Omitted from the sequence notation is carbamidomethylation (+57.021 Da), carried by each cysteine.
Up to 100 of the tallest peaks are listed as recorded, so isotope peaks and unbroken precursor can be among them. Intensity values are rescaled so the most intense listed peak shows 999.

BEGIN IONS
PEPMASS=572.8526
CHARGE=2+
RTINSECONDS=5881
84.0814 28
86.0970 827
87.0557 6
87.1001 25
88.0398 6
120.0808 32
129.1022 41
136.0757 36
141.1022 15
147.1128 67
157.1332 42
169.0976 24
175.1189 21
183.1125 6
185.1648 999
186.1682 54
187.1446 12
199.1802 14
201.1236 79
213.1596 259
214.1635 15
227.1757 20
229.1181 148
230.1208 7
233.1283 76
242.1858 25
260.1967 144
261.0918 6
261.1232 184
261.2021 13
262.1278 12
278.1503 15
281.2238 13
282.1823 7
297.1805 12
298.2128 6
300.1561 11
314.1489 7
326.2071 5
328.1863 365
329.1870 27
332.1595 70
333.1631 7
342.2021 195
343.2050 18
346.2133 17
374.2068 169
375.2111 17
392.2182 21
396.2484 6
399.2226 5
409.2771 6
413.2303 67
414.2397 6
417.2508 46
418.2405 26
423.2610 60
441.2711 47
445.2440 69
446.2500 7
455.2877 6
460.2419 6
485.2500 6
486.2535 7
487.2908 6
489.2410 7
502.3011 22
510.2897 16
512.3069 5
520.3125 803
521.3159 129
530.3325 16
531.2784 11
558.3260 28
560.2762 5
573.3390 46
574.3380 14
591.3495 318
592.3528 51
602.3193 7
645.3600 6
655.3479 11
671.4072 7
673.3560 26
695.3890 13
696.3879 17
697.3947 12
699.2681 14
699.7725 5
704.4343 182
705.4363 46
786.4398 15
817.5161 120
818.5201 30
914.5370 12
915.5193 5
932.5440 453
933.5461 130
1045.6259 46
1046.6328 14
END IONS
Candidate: VIDLLAPYLK (almost certain)
Monoisotopic mass: 1143.6903 Da | Mass error: +0.3 ppm | Matched intensity: 90% | Cleavages seen: 9 of 9 | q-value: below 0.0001 | Protein's organism: Streptococcus mutans | Neutral mass: 1143.691 Da | Order not fixed by the main ion series: none
Peak labels:
147.1128	y1+
260.1967	y2+
423.2610	y3+
520.3125	y4+
591.3495	y5+
704.4343	y6+
817.5161	y7+
932.5440	y8+
1045.6259	y9+
213.1596	b2+
328.1863	b3+
441.2711	b4+
129.1022	y1-H2O+
242.1858	y2-H2O+
502.3011	y4-H2O+
914.5370	y8-H2O+
915.5193	y8-NH3+
185.1648	a2+
141.1022	int. AP-CO
169.0976	int. AP
199.1802	int. LL-CO
201.1236	int. ID-CO
227.1757	int. LL
229.1181	int. ID
233.1283	int. PY-CO
261.1232	int. PY
282.1823	int. LAP
298.2128	int. LLA
332.1595	int. APY
342.2021	int. IDL
374.2068	int. PYL
445.2440	int. LAPY
455.2877	int. IDLL
84.0814	imm K-NH3
86.0970	imm L/I
88.0398	imm D
136.0757	imm Y
87.1001	imm L/I 13C
186.1682	a2+ 13C
214.1635	b2+ 13C
230.1208	int. ID 13C
261.2021	y2+ 13C
262.1278	int. PY 13C
329.1870	b3+ 13C
333.1631	int. APY 13C
343.2050	int. IDL 13C
375.2111	int. PYL 13C
446.2500	int. LAPY 13C
521.3159	y4+ 13C
592.3528	y5+ 13C
705.4363	y6+ 13C
818.5201	y7+ 13C
933.5461	y8+ 13C
1046.6328	y9+ 13C

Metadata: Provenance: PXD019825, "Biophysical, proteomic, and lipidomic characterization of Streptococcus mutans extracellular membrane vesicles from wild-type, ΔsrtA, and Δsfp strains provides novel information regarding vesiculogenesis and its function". Organism(s): Streptococcus mutans serotype C. The sample: material: cytoplasmic membrane; medium: Terleckyj defined medium; genotype: srtA deletion. Protein cleavage by trypsin. Source instrument: Q Exactive HF.